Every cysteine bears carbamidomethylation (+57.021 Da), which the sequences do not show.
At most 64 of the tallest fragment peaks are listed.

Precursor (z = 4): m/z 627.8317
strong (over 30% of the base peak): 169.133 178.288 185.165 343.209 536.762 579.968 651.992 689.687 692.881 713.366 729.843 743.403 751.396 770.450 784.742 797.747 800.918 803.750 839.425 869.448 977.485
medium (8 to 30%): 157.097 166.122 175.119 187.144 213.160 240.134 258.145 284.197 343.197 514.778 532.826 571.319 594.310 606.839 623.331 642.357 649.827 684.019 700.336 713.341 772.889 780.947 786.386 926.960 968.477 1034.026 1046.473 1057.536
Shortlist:
1. VGTLAITDHDTTAAIAPAREEISR (99%)
Modifications: none | Calculated monoisotopic mass: 2507.2980 Da | Intensity explained: 54% | Protein match: 5'-3' exoribonuclease Rnm (rnm, P77766) | Protein's organism: Escherichia coli
Annotation: 175.12: y(1) +R, 514.78: y(9)++, 571.32: y(10)++ +I, 606.84: y(11)++ +A, 642.36: y(12)++ +A, 692.88: y(13)++ +T, 743.40: y(14)++ +T, 800.92: y(15)++ +D, 869.45: y(16)++ +H, 579.97: y(16)+++, 926.96: y(17)++ +D, 977.49: y(18)++ +T, 651.99: y(18)+++, 1034.03: y(19)++ +I, 689.69: y(19)+++, 713.37: y(20)+++ +A, 784.74: y(22)+++ +TL, 803.75: y(23)+++ +G, 157.10: b(2) +VG, 258.15: b(3) +T, 968.48: y(18)-H2O++, 240.13: b(3)-H2O, 623.33: parent-H2O++++, 343.20: int(GTLA)

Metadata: The sample under study is from Escherichia coli. Conditions of this sample: run type: fraction series; strain: K12; material: affinity pull-down eluate from cell lysate; genotype: SPA-tagged yacL; treatment: anti-FLAG pull-down, bait YacL; extract: sulfo-SDA crosslinked tryptic peptides, peptide size exclusion fraction; fraction: SEC fraction 08. Digestion of the proteins employed trypsin. Analysis was carried out on Orbitrap Fusion Lumos.